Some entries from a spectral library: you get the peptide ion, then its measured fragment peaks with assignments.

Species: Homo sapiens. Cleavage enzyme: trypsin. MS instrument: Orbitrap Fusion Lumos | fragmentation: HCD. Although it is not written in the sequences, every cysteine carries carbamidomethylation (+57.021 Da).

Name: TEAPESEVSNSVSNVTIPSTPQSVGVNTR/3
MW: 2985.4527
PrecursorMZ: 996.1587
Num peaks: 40
138.071 3
167.082 3
202.083 3 internal SN
231.099 9 b2+
268.131 7 internal PST-H2O
286.141 3 internal PST
297.157 3
302.136 8 b3+
367.163 3
384.190 6
479.262 8 y9++
520.781 5 y10-H2O++
528.233 2 b5+
529.786 3 y10++
542.249 3 internal PESEV
546.303 9 y5+
621.830 26 y12++
678.372 3 y13++
732.405 5 y7+
744.310 5 b7+
765.855 3
771.367 3
825.368 3 b8-H2O+
843.378 9 b8+
930.415 2 b9+
957.516 30 y9+
1058.564 4 y10+
1113.477 2 b11-H2O+
1131.489 3 b11+
1145.596 5 y11+
1212.545 4 b12-H2O+
1224.639 3 y12-H2O+
1225.632 3 y12-NH3+
1229.570 3
1230.561 4 b12+
1242.650 100 y12+
1312.607 3
1355.733 4 y13+
1456.782 6 y14+
1613.735 3 b16-H2O+
Match confidence: 0.99

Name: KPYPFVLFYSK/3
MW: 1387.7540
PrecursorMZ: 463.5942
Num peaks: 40
120.081 62 imm. F
129.103 17 y1-H2O+
130.087 6 y1-NH3+
136.076 18 imm. Y
147.113 15 y1+
216.135 12 y2-H2O+
217.135 6 internal PF-CO
226.156 11 b2+
233.166 18 internal LF-CO
234.146 62 y2+
245.130 9 internal PF
251.104 11 internal YS
261.125 8 internal PY
261.161 17 internal LF
283.146 13 internal FY-CO
311.141 7 internal FY
344.199 7 internal PFV
359.030 21
360.031 45
361.028 26
371.210 18 b3-H2O+
389.220 32 b3+
397.210 55 y3+
429.091 6
430.092 38
431.089 28
446.123 7
468.263 7 b4-H2O+
470.279 11
486.274 31 b4+
536.289 6
544.280 71 y4+
605.348 6 a5+
615.332 7 b5-H2O+
633.343 100 b5+
649.370 6
657.364 58 y5+
732.412 63 b6+
756.433 10 y6+
845.496 7 b7+
Match confidence: 0.99

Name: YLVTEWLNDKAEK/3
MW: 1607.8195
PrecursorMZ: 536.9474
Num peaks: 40
129.103 5 y1-H2O+
130.087 4 y1-NH3+
136.076 100 imm. Y
147.113 9 y1+
159.092 15 imm. W
173.129 10 internal VT-CO
183.114 10 internal VT-H2O
185.166 7 internal LV-CO
201.124 9 internal VT
203.104 8 internal TE-CO
213.161 4 internal LV
231.099 9 internal TE
249.161 90 a2+
276.157 3 y2+
277.156 34 b2+
299.063 21
312.157 11
330.168 4 y3-NH3+
347.195 7 y3+
385.258 7
415.039 5
416.040 6
417.179 6 internal TEW
475.290 10 y4+
493.754 4 y8-NH3++
502.267 17 y8++
504.111 6
557.783 10 y9-H2O++
566.789 9 y9++
590.316 6 y5+
617.312 33 y10++
657.842 5 y11-H2O++
666.847 34 y11++
704.361 27 y6+
723.389 7 y12++
817.446 30 y7+
857.419 4
1003.525 32 y8+
1132.567 16 y9+
1233.615 11 y10+
Match confidence: 0.99